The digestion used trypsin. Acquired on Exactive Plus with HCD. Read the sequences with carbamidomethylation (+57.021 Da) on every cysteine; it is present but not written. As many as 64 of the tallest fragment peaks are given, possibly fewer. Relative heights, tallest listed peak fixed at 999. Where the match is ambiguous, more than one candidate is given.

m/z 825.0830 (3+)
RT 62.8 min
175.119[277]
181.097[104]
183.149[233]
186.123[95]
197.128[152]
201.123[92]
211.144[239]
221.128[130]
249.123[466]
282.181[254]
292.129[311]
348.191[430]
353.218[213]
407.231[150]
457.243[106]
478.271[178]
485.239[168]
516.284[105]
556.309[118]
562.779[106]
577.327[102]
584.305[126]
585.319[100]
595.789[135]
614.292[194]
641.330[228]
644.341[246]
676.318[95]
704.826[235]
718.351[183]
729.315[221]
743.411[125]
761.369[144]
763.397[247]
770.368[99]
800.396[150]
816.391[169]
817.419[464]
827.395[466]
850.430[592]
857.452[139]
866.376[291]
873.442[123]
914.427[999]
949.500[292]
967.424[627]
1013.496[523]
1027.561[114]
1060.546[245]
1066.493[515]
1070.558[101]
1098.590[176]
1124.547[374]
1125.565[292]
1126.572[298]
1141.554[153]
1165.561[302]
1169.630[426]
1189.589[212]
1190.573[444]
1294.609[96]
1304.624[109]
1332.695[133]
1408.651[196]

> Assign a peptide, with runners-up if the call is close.
VKDNFNVPLAAYQVSGEYAM[Oxidation]LK, probability 0.99

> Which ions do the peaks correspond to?
211.144	b2-NH3
282.181	internal PLA
353.218	internal PLAA
407.231	y3
457.243	b4
478.271	y4
516.284	internal PLAAY
585.319	b11 2+
641.330	y5
644.341	internal PLAAYQ
718.351	b6
763.397	y7-CH4SO
770.368	y6
800.396	b7-NH3
817.419	b7
827.395	y7
850.430	y8-CH4SO
914.427	y8
949.500	y9-CH4SO
1013.496	y9
1027.561	b9
1098.590	b10
1141.554	y10
1169.630	b11
1304.624	y11
1332.695	b12

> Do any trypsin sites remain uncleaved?
Yes, 1; the enzyme did not cut after K2.

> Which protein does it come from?
Delta-aminolevulinic acid dehydratase (Moth_1246, Q2RJ29), residues 261 to 282 (not unique: other genes encoding it, 1).

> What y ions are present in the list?
y3, y4, y5, y6, y7, y8, y9, y10 and y11.

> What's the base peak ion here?
That's y8 at m/z 914.427, in other words the last 8 residues (SGEYAMLK), charge 1+.